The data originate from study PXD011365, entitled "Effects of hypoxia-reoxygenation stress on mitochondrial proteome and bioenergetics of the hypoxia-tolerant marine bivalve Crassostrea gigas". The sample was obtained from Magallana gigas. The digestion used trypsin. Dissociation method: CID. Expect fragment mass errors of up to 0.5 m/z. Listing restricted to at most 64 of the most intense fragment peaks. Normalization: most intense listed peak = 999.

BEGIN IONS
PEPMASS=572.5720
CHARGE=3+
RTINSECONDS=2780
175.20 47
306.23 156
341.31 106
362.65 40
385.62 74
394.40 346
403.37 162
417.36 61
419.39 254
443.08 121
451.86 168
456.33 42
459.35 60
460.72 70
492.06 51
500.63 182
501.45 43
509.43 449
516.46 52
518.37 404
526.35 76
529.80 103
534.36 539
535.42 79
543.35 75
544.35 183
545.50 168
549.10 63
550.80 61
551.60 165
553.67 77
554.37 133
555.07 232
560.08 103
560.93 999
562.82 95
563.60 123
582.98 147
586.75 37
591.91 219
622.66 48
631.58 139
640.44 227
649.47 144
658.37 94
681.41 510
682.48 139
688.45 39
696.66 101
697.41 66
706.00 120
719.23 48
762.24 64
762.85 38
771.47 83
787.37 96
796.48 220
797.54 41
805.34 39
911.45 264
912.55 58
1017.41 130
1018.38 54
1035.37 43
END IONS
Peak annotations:
mz,ion
175.20,y1 +R
306.23,y2 +M
419.39,y3 +L
534.36,y4 +D
681.41,y5 +F
341.31,y5²⁺
796.48,y6 +D
911.45,y7 +D
456.33,y7²⁺
586.75,y9²⁺ +NM(ox)
544.35,b4
658.37,b5 +N
805.34,b6 +M(ox)
403.37,b6²⁺
460.72,b7²⁺ +D
1035.37,b8 +D
518.37,b8²⁺
591.91,b9²⁺ +F
649.47,b10²⁺ +D
706.00,b11²⁺ +L
771.47,b12²⁺ +M
526.35,b4-H2O
787.37,b6-H2O
394.40,b6-H2O²⁺
451.86,b7-H2O²⁺
1017.41,b8-H2O
509.43,b8-H2O²⁺
582.98,b9-H2O²⁺
529.80,y8²⁺ or y12³⁺
640.44,b10-H2O²⁺ or b5-H2O
535.42,y4+i
682.48,y5+i
797.54,y6+i
912.55,y7+i
Peptide call: EREENM(ox)DDFDLMR
Certainty: 99%
Alternatives: none
Elemental formula: C68H106N20O28S2 | Explained intensity: 62% | Bond coverage: 9 of 12 | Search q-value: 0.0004 | Neutral mass: 1714.694 Da | Order taken from the database: E1-E4